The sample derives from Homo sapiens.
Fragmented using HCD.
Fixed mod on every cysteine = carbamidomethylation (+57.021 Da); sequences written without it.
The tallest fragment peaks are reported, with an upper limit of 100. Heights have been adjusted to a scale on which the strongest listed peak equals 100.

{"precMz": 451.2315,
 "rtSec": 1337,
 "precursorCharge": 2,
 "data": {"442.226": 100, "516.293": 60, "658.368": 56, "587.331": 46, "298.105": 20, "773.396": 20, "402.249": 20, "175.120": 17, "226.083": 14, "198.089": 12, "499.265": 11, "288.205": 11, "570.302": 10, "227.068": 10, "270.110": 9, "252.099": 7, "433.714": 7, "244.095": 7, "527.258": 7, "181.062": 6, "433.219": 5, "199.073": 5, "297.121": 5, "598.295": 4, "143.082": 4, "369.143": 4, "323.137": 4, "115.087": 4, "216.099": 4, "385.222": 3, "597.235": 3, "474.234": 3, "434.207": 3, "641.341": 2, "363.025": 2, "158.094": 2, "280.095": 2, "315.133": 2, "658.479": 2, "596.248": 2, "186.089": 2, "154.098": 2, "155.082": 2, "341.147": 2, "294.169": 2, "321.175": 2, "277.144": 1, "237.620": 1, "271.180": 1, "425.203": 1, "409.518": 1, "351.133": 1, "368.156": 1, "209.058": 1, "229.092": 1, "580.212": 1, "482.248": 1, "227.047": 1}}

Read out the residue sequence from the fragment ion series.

The neutral mass of the precursor (m/z 451.2315, 2+) is 900.448 Da.

In the y series, reading runs from the C-terminus and begins at water plus a proton (19.018):
y1 175.120: +156.102 = R
y2 288.205: +113.085 = L/I
y3 402.249: +114.044 = N
y4 516.293: +114.044 = N
y5 587.331: +71.038 = A
y6 658.368: +71.037 = A
y7 773.396: +115.028 = D
Gap between the last y ion and the whole peptide (MH+): 128.06 = Q

In the b series, reading runs from the N-terminus and begins at a proton (1.007):
b2 244.095: +243.088 = a mass that would fit D + Q, or E + N, or G + W
b3 315.133: +71.038 = A

Match = QDAANNLR, mass (calc.) = 900.441 Da. These steps cannot tell L from I.

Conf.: 0.99
Peaks accounted for: 115.09 -> int. AA-CO, 143.08 -> int. AA, 158.09 -> y1-NH3, 175.12 -> y1, 186.09 -> int. AN, 216.10 -> a2, 226.08 -> b2-H2O, 227.07 -> b2-NH3, 244.10 -> b2, 271.18 -> y2-NH3, 288.21 -> y2, 294.17 -> y5^2, 297.12 -> b3-H2O, 298.11 -> b3-NH3, 315.13 -> b3, 321.18 -> y6-NH3^2, 368.16 -> b4-H2O, 369.14 -> b4-NH3, 385.22 -> y3-NH3, 402.25 -> y3, 442.23 -> prec-H2O^2, 499.27 -> y4-NH3, 516.29 -> y4, 570.30 -> y5-NH3, 587.33 -> y5, 596.25 -> b6-H2O, 597.24 -> b6-NH3, 641.34 -> y6-NH3, 658.37 -> y6, 773.40 -> y7